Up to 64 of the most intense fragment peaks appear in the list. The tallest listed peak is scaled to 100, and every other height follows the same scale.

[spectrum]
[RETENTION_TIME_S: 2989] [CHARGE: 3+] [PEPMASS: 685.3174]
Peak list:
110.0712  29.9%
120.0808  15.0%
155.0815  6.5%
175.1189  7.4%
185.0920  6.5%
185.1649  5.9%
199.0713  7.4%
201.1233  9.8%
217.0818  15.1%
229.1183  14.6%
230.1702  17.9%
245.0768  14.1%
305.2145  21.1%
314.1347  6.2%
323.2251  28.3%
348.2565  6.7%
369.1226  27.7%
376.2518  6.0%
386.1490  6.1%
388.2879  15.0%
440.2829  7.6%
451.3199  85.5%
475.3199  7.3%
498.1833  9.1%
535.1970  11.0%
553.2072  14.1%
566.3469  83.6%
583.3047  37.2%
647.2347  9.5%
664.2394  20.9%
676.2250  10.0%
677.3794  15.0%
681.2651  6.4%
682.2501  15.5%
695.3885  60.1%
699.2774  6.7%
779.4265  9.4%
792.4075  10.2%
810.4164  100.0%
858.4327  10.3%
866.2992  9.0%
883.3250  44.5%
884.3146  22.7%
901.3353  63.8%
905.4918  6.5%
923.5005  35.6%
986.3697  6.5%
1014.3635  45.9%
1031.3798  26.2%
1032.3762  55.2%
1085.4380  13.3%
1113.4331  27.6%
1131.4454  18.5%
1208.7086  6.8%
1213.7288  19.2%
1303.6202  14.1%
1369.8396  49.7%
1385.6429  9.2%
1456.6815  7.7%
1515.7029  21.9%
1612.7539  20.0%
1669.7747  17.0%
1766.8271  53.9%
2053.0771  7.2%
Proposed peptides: {"QPC[Carbamidomethyl]PSESDMVIDEDK[TMTpro]": 0.99}
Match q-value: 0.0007
Source protein: PC4 and SFRS1-interacting protein (Psip1, Q812D1)
Position in protein: 201-215
Precursor neutral mass: 2052.930 Da
Marked peaks: int. PS at 185.09; int. SE-H2O at 199.07; int. ID-CO at 201.12; int. SE at 217.08; int. ID at 229.12; int. DE at 245.08; tag ion at 305.21; int. PSE at 314.13; b3-NH3+ at 369.12; b3+ at 386.15; y1+ at 451.32; b5-NH3+ at 553.21; y2+ at 566.35; int. PSESDM at 647.23; y3-H2O+ at 677.38; b6-H2O+ at 681.27; b6-NH3+ at 682.25; y3+ at 695.39; b6+ at 699.28; y4-H2O+ at 792.41; y4+ at 810.42; b8-H2O+ at 883.33; b8-NH3+ at 884.31; b8+ at 901.34; y5-H2O+ at 905.49; y5+ at 923.50; b9-H2O+ at 1014.36; b9+ at 1032.38; b10-H2O+ at 1113.43; b10+ at 1131.45

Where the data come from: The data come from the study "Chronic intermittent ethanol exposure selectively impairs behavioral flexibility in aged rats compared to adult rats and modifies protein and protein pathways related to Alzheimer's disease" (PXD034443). Sample species: Rattus norvegicus. Experimental condition: material: hippocampus; time: young adult (8 weeks old at start); tmt mix: ethanol gavage and water gavage rats; fraction: 21. Protease for the digest: trypsin. Acquisition instrument: Q Exactive HF.